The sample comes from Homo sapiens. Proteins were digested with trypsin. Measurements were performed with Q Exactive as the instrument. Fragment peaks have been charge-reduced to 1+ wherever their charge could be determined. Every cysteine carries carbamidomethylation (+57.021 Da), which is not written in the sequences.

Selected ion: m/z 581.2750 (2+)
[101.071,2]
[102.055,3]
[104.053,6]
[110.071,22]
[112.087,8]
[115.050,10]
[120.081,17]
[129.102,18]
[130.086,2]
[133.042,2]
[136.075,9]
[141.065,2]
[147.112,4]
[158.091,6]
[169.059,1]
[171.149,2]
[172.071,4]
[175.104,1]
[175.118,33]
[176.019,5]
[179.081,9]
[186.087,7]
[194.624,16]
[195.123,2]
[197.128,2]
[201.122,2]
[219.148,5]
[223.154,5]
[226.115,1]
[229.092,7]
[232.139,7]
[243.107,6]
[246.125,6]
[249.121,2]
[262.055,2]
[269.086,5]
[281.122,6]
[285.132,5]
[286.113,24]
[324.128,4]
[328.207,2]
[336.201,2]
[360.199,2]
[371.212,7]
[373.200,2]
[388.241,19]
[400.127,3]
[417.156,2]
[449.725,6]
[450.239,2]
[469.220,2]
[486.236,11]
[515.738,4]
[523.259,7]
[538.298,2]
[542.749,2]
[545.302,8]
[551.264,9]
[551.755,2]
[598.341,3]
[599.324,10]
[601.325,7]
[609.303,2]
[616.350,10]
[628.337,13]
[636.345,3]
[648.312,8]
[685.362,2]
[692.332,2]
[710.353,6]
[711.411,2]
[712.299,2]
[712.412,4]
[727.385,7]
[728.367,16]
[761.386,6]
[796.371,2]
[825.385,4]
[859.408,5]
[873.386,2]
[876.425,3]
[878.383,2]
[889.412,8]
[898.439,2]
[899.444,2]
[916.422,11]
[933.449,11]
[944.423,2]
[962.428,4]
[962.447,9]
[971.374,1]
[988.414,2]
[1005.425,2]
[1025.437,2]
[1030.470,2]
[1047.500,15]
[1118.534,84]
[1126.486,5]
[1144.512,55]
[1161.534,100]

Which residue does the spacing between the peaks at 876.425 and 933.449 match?
The gap amounts to 57.024; the matching residue is glycine (G) at residue mass 57.021.

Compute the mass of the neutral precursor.
The expression (m/z − 1.00728) × 2 evaluates to 1160.535 Da.

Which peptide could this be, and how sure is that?
(+43.01)-ANGMELDGRR (prob. 90%)

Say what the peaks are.
102.06 is Imm-E, 104.05 is Imm-M, 112.09 is Imm-R-NH3, 115.05 is b1, 158.09 is y1-NH3, 175.12 is y1, 229.09 is b2, 269.09 is b3-NH3, 286.11 is b3, 371.21 is y3-NH3, 373.20 is y6++, 388.24 is y3, 400.13 is b4-NH3, 417.16 is b4, 486.24 is y4-NH3, 515.74 is y9-NH3++, 598.34 is y5-H2O, 599.32 is y5-NH3, 616.35 is y5, 727.39 is y6-H2O, 728.37 is y6-NH3, 859.41 is y7-NH3, 876.43 is y7, 916.42 is y8-NH3, 933.45 is y8, 1030.47 is y9-NH3, 1047.50 is y9, 1161.53 is precursor

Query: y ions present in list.
y1, y3, y5, y6, y7, y8 and y9.

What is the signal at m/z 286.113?
The ion b3 accounts for m/z 286.113: the first 3 residues (ANG), charge 1+.

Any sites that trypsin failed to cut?
The missed-cleavage count is 1, with no cut after R9.

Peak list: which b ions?
b1, b2, b3 and b4.